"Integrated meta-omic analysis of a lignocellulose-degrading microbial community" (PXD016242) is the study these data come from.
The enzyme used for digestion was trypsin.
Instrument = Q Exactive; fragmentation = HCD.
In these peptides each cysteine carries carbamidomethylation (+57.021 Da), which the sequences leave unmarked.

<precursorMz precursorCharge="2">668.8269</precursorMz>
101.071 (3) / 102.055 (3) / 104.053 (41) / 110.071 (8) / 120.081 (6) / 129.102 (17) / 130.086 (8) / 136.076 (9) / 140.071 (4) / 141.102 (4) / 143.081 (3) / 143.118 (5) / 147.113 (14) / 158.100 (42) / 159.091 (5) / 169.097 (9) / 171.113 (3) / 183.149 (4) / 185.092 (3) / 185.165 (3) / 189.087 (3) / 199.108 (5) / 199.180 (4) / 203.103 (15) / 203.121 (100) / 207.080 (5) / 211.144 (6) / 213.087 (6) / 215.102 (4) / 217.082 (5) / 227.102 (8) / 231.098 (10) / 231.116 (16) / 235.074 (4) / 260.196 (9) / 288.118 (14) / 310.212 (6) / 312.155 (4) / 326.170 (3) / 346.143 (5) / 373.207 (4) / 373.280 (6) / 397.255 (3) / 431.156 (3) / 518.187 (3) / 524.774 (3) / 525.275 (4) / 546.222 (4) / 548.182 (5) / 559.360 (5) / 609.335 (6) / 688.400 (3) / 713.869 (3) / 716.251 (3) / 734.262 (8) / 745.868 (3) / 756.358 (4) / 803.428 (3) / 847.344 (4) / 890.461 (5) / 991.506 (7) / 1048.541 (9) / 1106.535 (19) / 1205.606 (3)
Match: MVDTSDEWIIK, very strong, 99%
Modified residues: none; Chemical formula: C59H93N13O20S; Error: +0.9 ppm; Bond coverage: 10 of 10; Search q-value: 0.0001; Organism: Acetivibrio thermocellus; Residues whose order the peaks leave open: none
Peaks accounted for: immonium E = 102.055, immonium M = 104.053, y1-18 = 129.102, y1-17 = 130.086, y1 = 147.113, immonium W = 159.091, int. TS = 189.087, a2 = 203.121, int. VD = 215.102, int. DT = 217.082, b2 = 231.116, y2 = 260.196, b3 = 346.143, y3 = 373.280, int. DEW = 431.156, int. SDEW = 518.187, y4 = 559.360, y5 = 688.400, y6 = 803.428, y7 = 890.461, y8 = 991.506, y9 = 1106.535, y10 = 1205.606